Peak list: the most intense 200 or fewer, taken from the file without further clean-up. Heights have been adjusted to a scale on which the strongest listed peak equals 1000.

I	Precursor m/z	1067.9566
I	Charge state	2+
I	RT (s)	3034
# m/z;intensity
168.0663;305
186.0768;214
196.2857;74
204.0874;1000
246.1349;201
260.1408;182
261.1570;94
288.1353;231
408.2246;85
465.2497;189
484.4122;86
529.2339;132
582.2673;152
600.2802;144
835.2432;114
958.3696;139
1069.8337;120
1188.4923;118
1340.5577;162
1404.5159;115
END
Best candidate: TWTSAALTDETAC(+57.02)M(+15.99)DGFGGK
Chance of being right: 0.90
Alternatives: none
PTMs: carbamidomethylation on C13 and oxidation on M14
Molecular formula: C89H135N23O34S2
Mass error: +0.2 ppm
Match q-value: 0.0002
Protein: Pectinesterase inhibitor 7 (PMEI7, Q9SB37)
Position in protein: 147-166
Order not shown by the fragments: T1-W2, T3-L7, T8-D9, E10-T11, A12-D15, G18-K20
Ions assigned:
261.1570  y3 +GGK
408.2246  y4 +F
465.2497  y5 +G
958.3696  y9
1188.4923  y11 +ET
1404.5159  y13 +TD
288.1353  b2 +TW
529.2339  b5-H2O
600.2802  b6-H2O
260.1408  a2

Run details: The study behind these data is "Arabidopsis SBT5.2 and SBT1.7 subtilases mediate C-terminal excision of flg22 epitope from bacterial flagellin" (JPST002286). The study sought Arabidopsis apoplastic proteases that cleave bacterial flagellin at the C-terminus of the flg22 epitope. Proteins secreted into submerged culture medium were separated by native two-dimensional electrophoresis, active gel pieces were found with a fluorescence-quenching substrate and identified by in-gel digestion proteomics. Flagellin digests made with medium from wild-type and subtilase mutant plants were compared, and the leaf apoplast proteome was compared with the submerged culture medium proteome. Recorded for this sample: organism: Arabidopsis thaliana; strain: Columbia; material: submerged culture medium; genotype: wild type; medium: B5 liquid medium with 1% sucrose; extract: Lys-C/trypsin digest. Peptides were generated by digestion with trypsin. Which instrument and fragmentation? Q Exactive and HCD.